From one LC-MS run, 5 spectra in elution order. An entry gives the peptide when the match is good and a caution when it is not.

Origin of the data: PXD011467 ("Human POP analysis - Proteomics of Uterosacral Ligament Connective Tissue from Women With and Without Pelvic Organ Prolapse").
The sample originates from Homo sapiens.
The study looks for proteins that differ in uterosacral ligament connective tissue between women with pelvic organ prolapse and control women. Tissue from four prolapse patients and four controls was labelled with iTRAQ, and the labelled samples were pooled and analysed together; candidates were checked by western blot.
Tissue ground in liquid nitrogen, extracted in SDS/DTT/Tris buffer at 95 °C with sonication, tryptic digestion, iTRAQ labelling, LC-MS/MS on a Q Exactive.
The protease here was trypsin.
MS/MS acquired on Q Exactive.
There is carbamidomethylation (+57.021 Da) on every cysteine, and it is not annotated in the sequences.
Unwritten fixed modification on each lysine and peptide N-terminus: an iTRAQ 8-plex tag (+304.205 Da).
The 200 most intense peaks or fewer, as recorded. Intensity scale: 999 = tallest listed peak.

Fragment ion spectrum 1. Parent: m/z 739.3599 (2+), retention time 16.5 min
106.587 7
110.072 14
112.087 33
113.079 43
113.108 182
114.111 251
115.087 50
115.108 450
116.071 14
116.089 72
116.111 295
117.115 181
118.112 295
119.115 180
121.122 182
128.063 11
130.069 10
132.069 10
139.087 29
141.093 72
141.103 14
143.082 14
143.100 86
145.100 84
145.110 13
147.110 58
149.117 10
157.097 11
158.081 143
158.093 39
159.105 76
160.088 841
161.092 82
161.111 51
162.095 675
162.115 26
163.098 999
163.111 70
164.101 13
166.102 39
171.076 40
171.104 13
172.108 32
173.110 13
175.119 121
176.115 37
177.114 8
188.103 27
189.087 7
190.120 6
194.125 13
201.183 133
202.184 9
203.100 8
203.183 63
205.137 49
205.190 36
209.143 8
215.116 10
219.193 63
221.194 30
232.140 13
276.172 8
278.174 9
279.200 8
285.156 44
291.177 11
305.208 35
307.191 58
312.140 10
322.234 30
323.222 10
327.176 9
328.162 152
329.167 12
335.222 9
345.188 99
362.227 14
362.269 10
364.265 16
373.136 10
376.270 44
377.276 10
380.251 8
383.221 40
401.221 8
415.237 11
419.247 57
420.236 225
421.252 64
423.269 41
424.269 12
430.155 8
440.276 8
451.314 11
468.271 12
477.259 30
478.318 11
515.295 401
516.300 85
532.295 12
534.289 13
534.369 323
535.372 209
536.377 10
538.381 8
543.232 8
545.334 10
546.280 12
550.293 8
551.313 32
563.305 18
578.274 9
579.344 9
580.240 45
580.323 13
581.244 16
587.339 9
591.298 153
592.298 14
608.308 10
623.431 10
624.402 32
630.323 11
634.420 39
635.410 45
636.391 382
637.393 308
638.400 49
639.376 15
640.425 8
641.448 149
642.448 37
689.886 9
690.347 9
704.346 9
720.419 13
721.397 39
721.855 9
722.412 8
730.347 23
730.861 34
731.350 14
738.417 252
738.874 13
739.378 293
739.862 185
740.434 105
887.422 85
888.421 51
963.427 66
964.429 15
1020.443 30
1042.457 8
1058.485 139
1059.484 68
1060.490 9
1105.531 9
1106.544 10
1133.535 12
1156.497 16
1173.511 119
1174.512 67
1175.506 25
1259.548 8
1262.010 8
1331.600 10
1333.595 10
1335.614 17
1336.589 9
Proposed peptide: DGNP(ox)GSDGLP(ox)GR - 70%
Peak labels:
imm(R-NH3)	112.087
reporter ion	113.108
reporter ion	114.111
reporter ion	115.108
reporter ion	116.111
reporter ion	117.115
reporter ion	118.112
reporter ion	119.115
reporter ion	121.122
y1-NH3	158.093
y1	175.119
y2-NH3	215.116
y2	232.140
y3-H2O	327.176
y3-NH3	328.162
y3-NH3 M+1	329.167
y3	345.188
internal P(ox)GSD	373.136
b1	420.236
internal P(ox)GSDG	430.155
b2	477.259
y5	515.295
y5 M+1	516.300
a3	563.305
b3	591.298
b3 M+1	592.298
y6	630.323
b4	704.346
precursor-H2O++	730.347
precursor-NH3++	730.861
y9	887.422
y9 M+1	888.421
b7	963.427
b7 M+1	964.429
b8	1020.443
y11	1058.485
y11 M+1	1059.484
y11 M+2	1060.490
b9	1133.535

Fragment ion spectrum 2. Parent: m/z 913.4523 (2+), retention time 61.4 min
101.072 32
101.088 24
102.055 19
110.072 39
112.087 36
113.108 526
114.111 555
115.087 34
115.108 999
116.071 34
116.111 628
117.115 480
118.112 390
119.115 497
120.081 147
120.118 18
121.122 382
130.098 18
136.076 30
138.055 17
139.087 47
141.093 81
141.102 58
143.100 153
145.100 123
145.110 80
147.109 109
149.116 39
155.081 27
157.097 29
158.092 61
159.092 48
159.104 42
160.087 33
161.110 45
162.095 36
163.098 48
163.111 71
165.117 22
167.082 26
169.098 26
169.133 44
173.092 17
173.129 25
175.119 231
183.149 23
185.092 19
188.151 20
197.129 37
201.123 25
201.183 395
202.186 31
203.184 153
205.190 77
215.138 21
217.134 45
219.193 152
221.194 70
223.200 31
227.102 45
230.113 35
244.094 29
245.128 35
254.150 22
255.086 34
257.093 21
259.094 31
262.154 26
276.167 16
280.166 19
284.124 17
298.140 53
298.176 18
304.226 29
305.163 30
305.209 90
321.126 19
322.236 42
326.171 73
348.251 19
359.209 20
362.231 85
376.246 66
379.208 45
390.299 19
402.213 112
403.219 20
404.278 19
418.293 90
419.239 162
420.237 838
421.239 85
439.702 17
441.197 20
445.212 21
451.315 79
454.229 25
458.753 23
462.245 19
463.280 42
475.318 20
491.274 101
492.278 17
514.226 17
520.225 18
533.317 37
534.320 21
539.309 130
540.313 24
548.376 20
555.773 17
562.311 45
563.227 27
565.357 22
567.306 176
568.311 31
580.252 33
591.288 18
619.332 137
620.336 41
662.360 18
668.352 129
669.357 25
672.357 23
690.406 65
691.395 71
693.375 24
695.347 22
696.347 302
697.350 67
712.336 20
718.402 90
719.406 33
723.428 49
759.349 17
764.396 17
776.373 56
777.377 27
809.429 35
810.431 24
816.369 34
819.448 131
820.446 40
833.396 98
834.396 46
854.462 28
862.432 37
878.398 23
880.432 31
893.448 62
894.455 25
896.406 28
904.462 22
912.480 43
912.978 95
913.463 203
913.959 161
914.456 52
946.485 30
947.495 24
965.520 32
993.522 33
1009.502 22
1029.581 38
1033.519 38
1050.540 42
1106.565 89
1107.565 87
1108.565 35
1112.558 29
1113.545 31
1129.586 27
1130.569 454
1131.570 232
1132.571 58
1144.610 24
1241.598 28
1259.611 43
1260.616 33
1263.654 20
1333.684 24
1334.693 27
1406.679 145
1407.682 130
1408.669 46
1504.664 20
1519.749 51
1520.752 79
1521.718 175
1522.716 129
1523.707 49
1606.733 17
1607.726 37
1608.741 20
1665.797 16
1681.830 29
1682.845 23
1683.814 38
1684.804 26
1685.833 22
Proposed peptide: not identified

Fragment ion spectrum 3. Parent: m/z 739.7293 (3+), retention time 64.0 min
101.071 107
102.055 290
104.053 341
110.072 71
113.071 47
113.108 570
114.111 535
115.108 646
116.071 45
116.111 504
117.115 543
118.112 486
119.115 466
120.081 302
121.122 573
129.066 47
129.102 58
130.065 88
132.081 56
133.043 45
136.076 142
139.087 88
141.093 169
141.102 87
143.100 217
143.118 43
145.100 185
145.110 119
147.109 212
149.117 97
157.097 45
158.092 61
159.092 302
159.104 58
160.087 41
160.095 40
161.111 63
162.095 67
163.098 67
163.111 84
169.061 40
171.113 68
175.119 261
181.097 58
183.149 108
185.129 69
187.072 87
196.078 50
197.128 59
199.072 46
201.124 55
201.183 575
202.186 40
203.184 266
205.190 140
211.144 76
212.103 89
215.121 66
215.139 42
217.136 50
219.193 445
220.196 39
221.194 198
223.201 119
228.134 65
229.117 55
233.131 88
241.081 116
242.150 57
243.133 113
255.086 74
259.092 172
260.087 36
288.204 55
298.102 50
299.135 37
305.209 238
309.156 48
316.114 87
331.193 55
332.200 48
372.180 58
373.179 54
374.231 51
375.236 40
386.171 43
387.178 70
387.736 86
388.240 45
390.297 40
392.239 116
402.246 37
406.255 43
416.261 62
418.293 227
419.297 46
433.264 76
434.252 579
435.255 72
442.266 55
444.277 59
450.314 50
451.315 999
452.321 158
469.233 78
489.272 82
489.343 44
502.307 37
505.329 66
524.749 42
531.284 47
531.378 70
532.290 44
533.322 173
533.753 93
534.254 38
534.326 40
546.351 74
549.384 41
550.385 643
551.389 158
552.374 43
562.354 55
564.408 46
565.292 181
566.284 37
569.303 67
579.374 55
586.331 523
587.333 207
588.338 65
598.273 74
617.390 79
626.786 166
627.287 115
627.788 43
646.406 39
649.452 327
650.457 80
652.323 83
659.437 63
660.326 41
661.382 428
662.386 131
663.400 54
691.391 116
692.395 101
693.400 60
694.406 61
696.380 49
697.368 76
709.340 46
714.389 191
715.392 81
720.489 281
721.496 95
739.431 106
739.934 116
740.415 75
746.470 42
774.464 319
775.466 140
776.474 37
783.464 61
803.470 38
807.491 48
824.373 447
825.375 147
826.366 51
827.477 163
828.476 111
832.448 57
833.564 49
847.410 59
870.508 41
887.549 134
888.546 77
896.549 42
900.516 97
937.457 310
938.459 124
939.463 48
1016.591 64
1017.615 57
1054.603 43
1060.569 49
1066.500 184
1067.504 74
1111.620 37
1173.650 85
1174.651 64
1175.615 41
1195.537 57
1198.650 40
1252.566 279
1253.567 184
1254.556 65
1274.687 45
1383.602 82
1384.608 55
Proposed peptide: EMSGDLEEGMLAVVK via the M+1 peak - 99%
Modifications: only the fixed ones; Explained intensity: 43%; Order not shown by the fragments: none
Peak labels:
imm(E)	102.055
imm(M)	104.053
reporter ion	113.108
reporter ion	114.111
reporter ion	115.108
reporter ion	116.111
reporter ion	117.115
reporter ion	118.112
reporter ion	119.115
reporter ion	121.122
internal SGD	260.087
internal EEG-H2O	298.102
cleaved tag	305.209
internal EEG	316.114
a1	406.255
b1	434.252
b1 M+1	435.255
y1	451.315
y1 M+1	452.321
y2	550.385
y2 M+1	551.389
b2	565.292
y3	649.452
y3 M+1	650.457
b3	652.323
b4	709.340
y4	720.489
y4 M+1	721.496
b5	824.373
b5 M+1	825.375
y5	833.564
b6	937.457
b6 M+1	938.459
b6 M+2	939.463
b7	1066.500
b7 M+1	1067.504
b8	1195.537
b9	1252.566
b9 M+1	1253.567
b10	1383.602
b10 M+1	1384.608

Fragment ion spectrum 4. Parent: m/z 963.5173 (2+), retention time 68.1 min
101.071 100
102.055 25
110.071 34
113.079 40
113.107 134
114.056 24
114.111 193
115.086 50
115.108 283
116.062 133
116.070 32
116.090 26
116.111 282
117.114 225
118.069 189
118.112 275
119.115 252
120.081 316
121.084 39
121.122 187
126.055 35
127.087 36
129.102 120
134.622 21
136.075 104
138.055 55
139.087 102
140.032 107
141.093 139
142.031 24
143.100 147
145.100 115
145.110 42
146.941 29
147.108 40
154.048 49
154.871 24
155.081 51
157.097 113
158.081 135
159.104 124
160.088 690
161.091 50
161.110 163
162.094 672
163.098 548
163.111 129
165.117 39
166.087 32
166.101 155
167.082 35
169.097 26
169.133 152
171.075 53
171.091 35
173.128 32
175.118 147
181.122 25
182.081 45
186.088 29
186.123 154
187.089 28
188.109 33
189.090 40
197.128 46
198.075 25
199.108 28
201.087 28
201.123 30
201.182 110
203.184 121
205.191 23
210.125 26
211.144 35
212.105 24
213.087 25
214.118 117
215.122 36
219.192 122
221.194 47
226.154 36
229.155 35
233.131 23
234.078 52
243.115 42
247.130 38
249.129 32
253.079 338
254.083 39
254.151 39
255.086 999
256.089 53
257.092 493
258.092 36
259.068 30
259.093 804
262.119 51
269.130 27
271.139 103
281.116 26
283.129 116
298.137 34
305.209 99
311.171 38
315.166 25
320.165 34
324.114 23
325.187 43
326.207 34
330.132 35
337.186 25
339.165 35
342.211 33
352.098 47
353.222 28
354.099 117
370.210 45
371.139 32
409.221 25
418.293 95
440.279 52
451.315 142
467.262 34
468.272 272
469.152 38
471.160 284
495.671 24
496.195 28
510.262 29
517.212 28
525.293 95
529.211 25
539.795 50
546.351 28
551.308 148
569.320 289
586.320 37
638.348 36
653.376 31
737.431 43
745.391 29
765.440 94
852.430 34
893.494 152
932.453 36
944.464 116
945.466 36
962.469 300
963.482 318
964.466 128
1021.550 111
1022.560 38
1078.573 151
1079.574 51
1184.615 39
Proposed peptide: YTPVQQGPVGVNVTY - 80%
Peak labels:
imm(Q)	101.071
reporter ion	113.107
reporter ion	114.111
reporter ion	115.108
reporter ion	116.111
reporter ion	117.114
reporter ion	118.112
reporter ion	119.115
reporter ion	121.122
imm(Y)	136.075
y1	182.081
y2	283.129
cleaved tag	305.209
a1	440.279
b1	468.272
b2-H2O	551.308
b2	569.320
b4	765.440
b5	893.494
b6	1021.550
b6 M+1	1022.560
b7	1078.573
b7 M+1	1079.574

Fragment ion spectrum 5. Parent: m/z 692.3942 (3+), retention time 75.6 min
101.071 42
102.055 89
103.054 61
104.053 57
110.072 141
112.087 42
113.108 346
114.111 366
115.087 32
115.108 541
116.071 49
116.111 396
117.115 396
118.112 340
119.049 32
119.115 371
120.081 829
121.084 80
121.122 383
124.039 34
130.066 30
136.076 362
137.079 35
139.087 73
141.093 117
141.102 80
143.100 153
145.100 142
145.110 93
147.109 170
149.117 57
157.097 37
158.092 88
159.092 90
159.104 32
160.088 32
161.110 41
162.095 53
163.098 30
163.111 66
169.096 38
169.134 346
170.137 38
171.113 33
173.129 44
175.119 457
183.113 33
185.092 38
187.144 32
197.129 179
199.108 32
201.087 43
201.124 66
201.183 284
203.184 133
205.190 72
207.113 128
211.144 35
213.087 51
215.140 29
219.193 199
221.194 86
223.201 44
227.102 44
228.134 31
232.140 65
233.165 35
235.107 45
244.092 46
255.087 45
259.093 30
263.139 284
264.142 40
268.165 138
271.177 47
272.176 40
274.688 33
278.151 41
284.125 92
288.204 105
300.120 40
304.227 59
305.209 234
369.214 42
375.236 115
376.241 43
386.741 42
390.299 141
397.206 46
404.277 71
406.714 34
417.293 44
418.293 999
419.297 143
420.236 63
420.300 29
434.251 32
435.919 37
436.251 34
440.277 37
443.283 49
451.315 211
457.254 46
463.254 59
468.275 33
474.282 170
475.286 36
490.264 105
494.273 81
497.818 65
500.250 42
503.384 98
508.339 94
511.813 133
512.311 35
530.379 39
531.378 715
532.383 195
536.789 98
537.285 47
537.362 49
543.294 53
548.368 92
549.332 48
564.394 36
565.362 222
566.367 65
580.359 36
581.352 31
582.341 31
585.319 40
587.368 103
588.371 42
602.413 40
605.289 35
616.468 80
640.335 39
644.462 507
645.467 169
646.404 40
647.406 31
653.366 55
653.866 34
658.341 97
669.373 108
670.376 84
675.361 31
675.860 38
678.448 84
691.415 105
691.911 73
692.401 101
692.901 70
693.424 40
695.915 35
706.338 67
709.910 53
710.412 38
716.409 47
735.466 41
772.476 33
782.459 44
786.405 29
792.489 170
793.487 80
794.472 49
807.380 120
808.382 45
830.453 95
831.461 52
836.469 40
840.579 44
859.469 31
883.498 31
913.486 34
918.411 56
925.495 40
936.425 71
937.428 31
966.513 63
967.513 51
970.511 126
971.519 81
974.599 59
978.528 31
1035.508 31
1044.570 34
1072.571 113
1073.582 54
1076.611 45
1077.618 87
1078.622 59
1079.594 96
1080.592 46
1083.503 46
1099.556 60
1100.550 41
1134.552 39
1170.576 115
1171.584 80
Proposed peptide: LLIPVAEGM(ox)NEIWLR via the M+1 peak - 95%
Modifications: oxidation on M9; Explained intensity: 41%; Order not shown by the fragments: P4-V5, A6-M9
Peak labels:
imm(E)	102.055
imm(M)	104.053
imm(R-NH3)	112.087
reporter ion	113.108
reporter ion	114.111
reporter ion	115.108
reporter ion	116.111
reporter ion	117.115
reporter ion	118.112
reporter ion	119.115
reporter ion	121.122
y1-NH3	158.092
imm(W)	159.092
y1	175.119
internal PVA	268.165
y2-NH3	271.177
y2	288.204
a1	390.299
internal PVAE	397.206
b1	418.293
b1 M+1	419.297
b1 M+2	420.300
y3-NH3	457.254
y3	474.282
y3 M+1	475.286
a2	503.384
b2	531.378
b2 M+1	532.383
y4	587.368
y4 M+1	588.371
a3	616.468
b3	644.462
b3 M+1	645.467
y5	716.409
y6	830.453
y6 M+1	831.461
b5	840.579
y7-CH4SO	913.486
y8-CH4SO	970.511
y8-CH4SO M+1	971.519
y9-CH4SO	1099.556